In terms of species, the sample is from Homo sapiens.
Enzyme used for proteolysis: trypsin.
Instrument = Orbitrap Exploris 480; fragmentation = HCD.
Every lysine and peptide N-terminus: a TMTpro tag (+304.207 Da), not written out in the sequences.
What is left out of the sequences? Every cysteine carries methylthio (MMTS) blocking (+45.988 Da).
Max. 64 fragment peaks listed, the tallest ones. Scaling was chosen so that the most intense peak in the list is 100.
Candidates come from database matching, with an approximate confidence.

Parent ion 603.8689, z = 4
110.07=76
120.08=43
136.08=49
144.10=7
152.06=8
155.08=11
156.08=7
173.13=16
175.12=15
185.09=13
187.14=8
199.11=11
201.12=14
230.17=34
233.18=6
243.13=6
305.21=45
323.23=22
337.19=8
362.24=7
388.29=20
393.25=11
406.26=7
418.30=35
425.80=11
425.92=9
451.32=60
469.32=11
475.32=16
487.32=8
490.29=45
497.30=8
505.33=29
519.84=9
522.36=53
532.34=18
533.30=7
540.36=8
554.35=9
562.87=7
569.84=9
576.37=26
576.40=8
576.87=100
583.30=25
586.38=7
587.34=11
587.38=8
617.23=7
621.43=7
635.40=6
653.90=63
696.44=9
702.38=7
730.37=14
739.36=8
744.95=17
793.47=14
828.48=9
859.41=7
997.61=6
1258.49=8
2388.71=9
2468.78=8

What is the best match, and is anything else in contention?
#1 IKSTNPGISIGDVAK	99%

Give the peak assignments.
451.32 = y1 +K, 522.36 = y2 +A, 621.43 = y3 +V, 793.47 = y5 +GD, 497.30 = y7++ +SI, 418.30 = b1 +I, 425.80 = b2++ +K, 469.32 = b3++ +S, 519.84 = b4++ +T, 576.87 = b5++ +N, 653.90 = b7++ +PG, 505.33 = y2-NH3, 744.95 = b9-H2O++, 305.21 = cleaved tag

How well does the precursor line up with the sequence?
Against the calculated m/z of 603.8715, the error is -4.3 ppm.

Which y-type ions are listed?
y1, y2, y3, y5 and y7.